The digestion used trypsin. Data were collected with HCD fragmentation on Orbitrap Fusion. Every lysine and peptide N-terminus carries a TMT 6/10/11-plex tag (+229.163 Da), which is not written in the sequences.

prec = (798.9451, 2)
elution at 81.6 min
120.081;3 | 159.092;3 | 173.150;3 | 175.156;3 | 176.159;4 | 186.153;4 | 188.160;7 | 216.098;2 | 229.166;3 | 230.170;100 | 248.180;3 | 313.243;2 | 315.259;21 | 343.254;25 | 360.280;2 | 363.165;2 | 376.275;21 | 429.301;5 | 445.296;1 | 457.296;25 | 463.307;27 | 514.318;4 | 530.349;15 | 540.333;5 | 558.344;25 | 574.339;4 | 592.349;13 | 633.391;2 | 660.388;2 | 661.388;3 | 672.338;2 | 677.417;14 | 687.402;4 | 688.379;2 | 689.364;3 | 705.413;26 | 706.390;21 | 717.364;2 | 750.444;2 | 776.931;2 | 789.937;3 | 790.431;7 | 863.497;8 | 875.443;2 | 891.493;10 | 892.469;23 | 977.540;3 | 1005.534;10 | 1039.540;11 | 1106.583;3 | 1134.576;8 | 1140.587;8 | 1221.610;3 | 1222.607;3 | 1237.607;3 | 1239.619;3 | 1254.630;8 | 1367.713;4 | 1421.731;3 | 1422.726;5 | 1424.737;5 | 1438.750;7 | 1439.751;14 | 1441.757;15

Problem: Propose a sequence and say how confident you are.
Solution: LNTFWNESK 0.99

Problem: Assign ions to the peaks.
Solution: 376.275 y1 | 463.307 y2 | 592.349 y3 | 706.390 y4 | 892.469 y5 | 1039.540 y6 | 1140.587 y7 | 1254.630 y8 | 343.254 b1 | 457.296 b2 | 558.344 b3 | 705.413 b4 | 891.493 b5 | 1005.534 b6 | 1134.576 b7 | 1221.610 b8 | 445.296 y2-18 | 574.339 y3-18 | 689.364 y4-17 | 875.443 y5-17 | 1237.607 y8-17 | 540.333 b3-18 | 687.402 b4-18 | 688.379 b4-17 | 315.259 a1 | 429.301 a2 | 530.349 a3 | 677.417 a4 | 863.497 a5 | 977.540 a6 | 1106.583 a7 | 789.937 prec-18^2+ | 790.431 prec-17^2+ | 216.098 internal-NT | 363.165 internal-NTF | 120.081 immonium F | 159.092 immonium W | 230.170 whole tag | 1222.607 b8 iso1